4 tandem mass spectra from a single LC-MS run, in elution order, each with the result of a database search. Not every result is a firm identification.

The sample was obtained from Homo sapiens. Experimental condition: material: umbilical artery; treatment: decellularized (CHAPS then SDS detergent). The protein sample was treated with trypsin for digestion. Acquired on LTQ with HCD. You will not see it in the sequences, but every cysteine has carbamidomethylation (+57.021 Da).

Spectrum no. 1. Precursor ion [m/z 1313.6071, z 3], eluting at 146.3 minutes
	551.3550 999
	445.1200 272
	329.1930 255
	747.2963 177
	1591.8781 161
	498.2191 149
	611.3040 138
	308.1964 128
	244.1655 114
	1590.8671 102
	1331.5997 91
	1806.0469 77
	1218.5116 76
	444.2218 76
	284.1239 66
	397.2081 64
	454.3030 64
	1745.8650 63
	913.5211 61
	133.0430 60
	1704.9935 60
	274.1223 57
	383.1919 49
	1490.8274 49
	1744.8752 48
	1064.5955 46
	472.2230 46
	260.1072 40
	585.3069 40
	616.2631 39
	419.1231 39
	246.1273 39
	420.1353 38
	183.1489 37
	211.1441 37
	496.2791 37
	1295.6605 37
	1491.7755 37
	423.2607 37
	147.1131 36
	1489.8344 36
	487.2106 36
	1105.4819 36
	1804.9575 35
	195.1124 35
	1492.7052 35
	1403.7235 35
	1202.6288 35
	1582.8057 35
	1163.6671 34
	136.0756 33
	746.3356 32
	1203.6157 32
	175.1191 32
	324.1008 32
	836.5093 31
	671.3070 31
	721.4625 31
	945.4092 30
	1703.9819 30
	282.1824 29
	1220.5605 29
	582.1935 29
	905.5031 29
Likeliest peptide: KENDEMPTCLLCVCLSGSVYCEEVDIDAVPPLPK with an M+1 precursor
Confidence: 0.90
Modified residues: only the fixed ones
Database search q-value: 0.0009
Organism: Homo sapiens
Ions assigned:
	551.3550 999 = y5
	445.1200 272 = n/a
	329.1930 255 = n/a
	747.2963 177 = b6
	1591.8781 161 = n/a
	498.2191 149 = n/a
	611.3040 138 = n/a
	308.1964 128 = int PPL
	244.1655 114 = y2
	1590.8671 102 = n/a
	1331.5997 91 = b11
	1806.0469 77 = n/a
	1218.5116 76 = b10
	444.2218 76 = n/a
	284.1239 66 = n/a
	397.2081 64 = n/a
	454.3030 64 = y4
	1745.8650 63 = y15 isotope
	913.5211 61 = n/a
	133.0430 60 = immonium C(cam)
	1704.9935 60 = n/a
	274.1223 57 = int CL
	383.1919 49 = int DAVP
	1490.8274 49 = n/a
	1744.8752 48 = y15
	1064.5955 46 = y10
	472.2230 46 = int PTCL
	260.1072 40 = int CV
	585.3069 40 = int PTCLL
	616.2631 39 = b5
	419.1231 39 = int CEE
	246.1273 39 = int CL-CO
	420.1353 38 = int CVC
	183.1489 37 = int PL-CO
	211.1441 37 = int PL
	496.2791 37 = n/a
	1295.6605 37 = n/a
	1491.7755 37 = n/a
	423.2607 37 = n/a
	147.1131 36 = y1
	1489.8344 36 = n/a
	487.2106 36 = b4
	1105.4819 36 = n/a
	1804.9575 35 = n/a
	195.1124 35 = int PP
	1492.7052 35 = n/a
	1403.7235 35 = y13-H2O
	1202.6288 35 = n/a
	1582.8057 35 = n/a
	1163.6671 34 = y11
	136.0756 33 = immonium Y
	746.3356 32 = n/a
	1203.6157 32 = n/a
	175.1191 32 = n/a
	324.1008 32 = int YC
	836.5093 31 = n/a
	671.3070 31 = n/a
	721.4625 31 = y7
	945.4092 30 = b8
	1703.9819 30 = n/a
	282.1824 29 = n/a
	1220.5605 29 = n/a
	582.1935 29 = int YCEE
	905.5031 29 = n/a

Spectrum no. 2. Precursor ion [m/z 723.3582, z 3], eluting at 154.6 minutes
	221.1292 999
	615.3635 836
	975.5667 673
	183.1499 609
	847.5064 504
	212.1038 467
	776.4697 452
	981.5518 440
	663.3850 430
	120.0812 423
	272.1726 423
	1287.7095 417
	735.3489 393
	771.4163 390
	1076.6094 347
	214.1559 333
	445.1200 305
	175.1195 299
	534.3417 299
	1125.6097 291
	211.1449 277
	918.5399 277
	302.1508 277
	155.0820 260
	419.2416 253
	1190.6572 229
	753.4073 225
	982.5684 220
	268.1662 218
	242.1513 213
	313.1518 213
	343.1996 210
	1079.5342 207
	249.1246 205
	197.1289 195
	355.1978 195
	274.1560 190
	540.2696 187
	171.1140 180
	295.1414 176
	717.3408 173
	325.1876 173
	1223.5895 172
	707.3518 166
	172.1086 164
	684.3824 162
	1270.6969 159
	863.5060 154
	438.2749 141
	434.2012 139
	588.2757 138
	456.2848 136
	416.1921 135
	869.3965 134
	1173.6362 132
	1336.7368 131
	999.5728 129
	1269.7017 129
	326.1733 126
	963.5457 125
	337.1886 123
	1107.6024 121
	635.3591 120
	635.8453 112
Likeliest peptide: TFGGAPGFPLGSPLSS(ph)PVFPR
Confidence: 0.95
Modified residues: phosphorylation on S16
Organism: Homo sapiens
Ions assigned:
	221.1292 999 = a2
	615.3635 836 = y5
	975.5667 673 = n/a
	183.1499 609 = n/a
	847.5064 504 = n/a
	212.1038 467 = n/a
	776.4697 452 = n/a
	981.5518 440 = y9-H3PO4
	663.3850 430 = n/a
	120.0812 423 = immonium F
	272.1726 423 = y2
	1287.7095 417 = n/a
	735.3489 393 = b8
	771.4163 390 = y7-H3PO4
	1076.6094 347 = n/a
	214.1559 333 = n/a
	445.1200 305 = n/a
	175.1195 299 = y1
	534.3417 299 = n/a
	1125.6097 291 = y11-H3PO4
	211.1449 277 = n/a
	918.5399 277 = n/a
	302.1508 277 = int PGF
	155.0820 260 = n/a
	419.2416 253 = y3
	1190.6572 229 = n/a
	753.4073 225 = n/a
	982.5684 220 = y9-H3PO4 isotope
	268.1662 218 = int PLG
	242.1513 213 = n/a
	313.1518 213 = n/a
	343.1996 210 = n/a
	1079.5342 207 = y9
	249.1246 205 = b2
	197.1289 195 = n/a
	355.1978 195 = int PLGS
	274.1560 190 = n/a
	540.2696 187 = y9++
	171.1140 180 = n/a
	295.1414 176 = n/a
	717.3408 173 = n/a
	325.1876 173 = n/a
	1223.5895 172 = y11
	707.3518 166 = a8
	172.1086 164 = n/a
	684.3824 162 = y6-H3PO4
	1270.6969 159 = n/a
	863.5060 154 = n/a
	438.2749 141 = n/a
	434.2012 139 = b5
	588.2757 138 = b7
	456.2848 136 = n/a
	416.1921 135 = b5-H2O
	869.3965 134 = y7
	1173.6362 132 = n/a
	1336.7368 131 = n/a
	999.5728 129 = n/a
	1269.7017 129 = n/a
	326.1733 126 = n/a
	963.5457 125 = n/a
	337.1886 123 = n/a
	1107.6024 121 = n/a
	635.3591 120 = n/a
	635.8453 112 = n/a

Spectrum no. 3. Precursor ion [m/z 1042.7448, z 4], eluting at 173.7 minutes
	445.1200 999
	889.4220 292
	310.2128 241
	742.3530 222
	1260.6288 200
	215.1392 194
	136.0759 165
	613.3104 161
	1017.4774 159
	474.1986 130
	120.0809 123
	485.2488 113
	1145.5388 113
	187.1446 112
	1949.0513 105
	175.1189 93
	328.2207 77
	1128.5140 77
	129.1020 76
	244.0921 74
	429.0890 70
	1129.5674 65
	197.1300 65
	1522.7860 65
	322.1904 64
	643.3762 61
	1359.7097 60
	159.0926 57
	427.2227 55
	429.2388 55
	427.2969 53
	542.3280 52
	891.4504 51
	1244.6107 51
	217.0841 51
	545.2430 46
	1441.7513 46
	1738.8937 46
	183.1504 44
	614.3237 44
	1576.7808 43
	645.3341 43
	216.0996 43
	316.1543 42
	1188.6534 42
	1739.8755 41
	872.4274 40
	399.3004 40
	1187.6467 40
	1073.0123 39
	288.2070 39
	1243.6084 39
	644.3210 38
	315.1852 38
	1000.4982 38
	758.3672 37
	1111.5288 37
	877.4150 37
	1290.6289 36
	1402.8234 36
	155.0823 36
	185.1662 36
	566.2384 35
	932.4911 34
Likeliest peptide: LTIVDTPGFGDAVNNTECWKPITDYVDQQFEQYFR with an M+1 precursor
Confidence: 0.80
Ions assigned:
	445.1200 999 = n/a
	889.4220 292 = y6
	310.2128 241 = b3-H2O
	742.3530 222 = y5
	1260.6288 200 = n/a
	215.1392 194 = b2
	136.0759 165 = immonium Y
	613.3104 161 = y4
	1017.4774 159 = y7
	474.1986 130 = int PGFGD
	120.0809 123 = immonium F
	485.2488 113 = y3
	1145.5388 113 = y8
	187.1446 112 = a2
	1949.0513 105 = n/a
	175.1189 93 = y1
	328.2207 77 = b3
	1128.5140 77 = y8-NH3
	129.1020 76 = n/a
	244.0921 74 = int DQ
	429.0890 70 = n/a
	1129.5674 65 = n/a
	197.1300 65 = b2-H2O
	1522.7860 65 = n/a
	322.1904 64 = y2
	643.3762 61 = b6
	1359.7097 60 = n/a
	159.0926 57 = immonium W
	427.2227 55 = int PITD
	429.2388 55 = int TIVD
	427.2969 53 = b4
	542.3280 52 = b5
	891.4504 51 = n/a
	1244.6107 51 = n/a
	217.0841 51 = int DT
	545.2430 46 = int PGFGDA
	1441.7513 46 = n/a
	1738.8937 46 = n/a
	183.1504 44 = n/a
	614.3237 44 = y4 isotope
	1576.7808 43 = n/a
	645.3341 43 = n/a
	216.0996 43 = int NT
	316.1543 42 = int VDT
	1188.6534 42 = n/a
	1739.8755 41 = n/a
	872.4274 40 = n/a
	399.3004 40 = a4
	1187.6467 40 = n/a
	1073.0123 39 = n/a
	288.2070 39 = n/a
	1243.6084 39 = n/a
	644.3210 38 = n/a
	315.1852 38 = int WK
	1000.4982 38 = n/a
	758.3672 37 = n/a
	1111.5288 37 = n/a
	877.4150 37 = n/a
	1290.6289 36 = n/a
	1402.8234 36 = n/a
	155.0823 36 = int PG
	185.1662 36 = n/a
	566.2384 35 = n/a
	932.4911 34 = n/a

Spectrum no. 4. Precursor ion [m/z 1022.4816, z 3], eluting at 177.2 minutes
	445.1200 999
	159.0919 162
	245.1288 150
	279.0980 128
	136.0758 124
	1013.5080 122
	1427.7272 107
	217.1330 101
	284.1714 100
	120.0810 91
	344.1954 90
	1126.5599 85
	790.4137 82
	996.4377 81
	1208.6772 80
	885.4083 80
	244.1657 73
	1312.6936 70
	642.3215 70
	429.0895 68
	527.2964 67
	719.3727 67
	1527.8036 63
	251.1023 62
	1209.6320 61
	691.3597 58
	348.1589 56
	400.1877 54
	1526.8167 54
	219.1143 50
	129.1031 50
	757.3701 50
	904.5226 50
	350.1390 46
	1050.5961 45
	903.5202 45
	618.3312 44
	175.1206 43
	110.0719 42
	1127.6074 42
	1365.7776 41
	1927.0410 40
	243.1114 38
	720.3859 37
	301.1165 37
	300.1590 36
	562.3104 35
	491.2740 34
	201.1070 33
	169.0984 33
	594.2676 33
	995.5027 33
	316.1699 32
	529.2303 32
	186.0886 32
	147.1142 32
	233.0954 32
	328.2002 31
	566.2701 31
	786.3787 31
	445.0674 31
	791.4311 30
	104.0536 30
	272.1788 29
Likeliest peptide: YDAPFVFAEVNADVVDWIQQDDGSVHK with an M+1 precursor
Confidence: 0.80
Other possibilities: YDAPFVFAEVN(deam)ADVVDWIQQDDGSVHK, probability 0.05
Organism: Homo sapiens
Ions assigned for the leading candidate:
	445.1200 999 = n/a
	159.0919 162 = immonium W
	245.1288 150 = n/a
	279.0980 128 = b2
	136.0758 124 = immonium Y
	1013.5080 122 = n/a
	1427.7272 107 = n/a
	217.1330 101 = n/a
	284.1714 100 = y2
	120.0810 91 = immonium F
	344.1954 90 = int PFV
	1126.5599 85 = y10
	790.4137 82 = n/a
	996.4377 81 = y9-NH3
	1208.6772 80 = n/a
	885.4083 80 = y8
	244.1657 73 = n/a
	1312.6936 70 = n/a
	642.3215 70 = y6
	429.0895 68 = n/a
	527.2964 67 = y5
	719.3727 67 = n/a
	1527.8036 63 = n/a
	251.1023 62 = a2
	1209.6320 61 = n/a
	691.3597 58 = int PFVFAE
	348.1589 56 = int FAE
	400.1877 54 = int VNAD
	1526.8167 54 = n/a
	219.1143 50 = n/a
	129.1031 50 = y1-H2O
	757.3701 50 = y7
	904.5226 50 = n/a
	350.1390 46 = b3
	1050.5961 45 = n/a
	903.5202 45 = n/a
	618.3312 44 = n/a
	175.1206 43 = n/a
	110.0719 42 = immonium H
	1127.6074 42 = n/a
	1365.7776 41 = n/a
	1927.0410 40 = n/a
	243.1114 38 = n/a
	720.3859 37 = n/a
	301.1165 37 = int NAD
	300.1590 36 = int AEV
	562.3104 35 = int PFVFA
	491.2740 34 = int PFVF
	201.1070 33 = n/a
	169.0984 33 = n/a
	594.2676 33 = b5
	995.5027 33 = n/a
	316.1699 32 = int APF
	529.2303 32 = n/a
	186.0886 32 = n/a
	147.1142 32 = y1
	233.0954 32 = n/a
	328.2002 31 = n/a
	566.2701 31 = a5
	786.3787 31 = n/a
	445.0674 31 = n/a
	791.4311 30 = n/a
	104.0536 30 = n/a
	272.1788 29 = n/a